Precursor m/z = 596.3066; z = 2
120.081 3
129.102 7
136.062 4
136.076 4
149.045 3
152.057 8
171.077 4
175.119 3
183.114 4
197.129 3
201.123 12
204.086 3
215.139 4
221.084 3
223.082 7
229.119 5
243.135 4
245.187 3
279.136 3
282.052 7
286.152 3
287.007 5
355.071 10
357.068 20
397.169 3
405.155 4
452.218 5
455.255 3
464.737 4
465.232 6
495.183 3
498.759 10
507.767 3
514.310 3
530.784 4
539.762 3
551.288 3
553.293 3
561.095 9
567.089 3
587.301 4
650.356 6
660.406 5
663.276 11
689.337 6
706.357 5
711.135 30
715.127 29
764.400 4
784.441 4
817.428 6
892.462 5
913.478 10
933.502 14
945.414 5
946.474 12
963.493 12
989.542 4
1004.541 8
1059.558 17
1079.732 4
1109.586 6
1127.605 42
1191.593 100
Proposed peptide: EVAQNVVSMSK
How sure: fairly high, 90%
Modified residues: none | Calculated monoisotopic mass: 1190.5965 Da | Precursor mass error: +1.8 ppm | Explained intensity: 14% | Bonds covered: 6 of 10 | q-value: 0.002 | Protein: N-myc-interactor (NMI, Q13287) | Protein positions: 113-123 | Organism: Homo sapiens
Ions assigned: 452.218 = y4, 551.288 = y5, 650.356 = y6, 764.400 = y7, 892.462 = y8, 963.493 = y9, 229.119 = b2, 129.102 = y1-H2O, 946.474 = y9-NH3, 201.123 = a2, 587.301 = prec-H2O++

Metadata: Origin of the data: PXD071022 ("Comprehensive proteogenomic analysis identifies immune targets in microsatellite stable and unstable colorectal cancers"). The analysed material came from Homo sapiens. The sample: material: primary tumor tissue (colon); clinical group: colorectal adenocarcinoma; extract: HLA class I peptides (W6/32 immunoprecipitation). The spectra come from peptides that were not subjected to protease digestion. Instrument for these spectra: Orbitrap Ascend.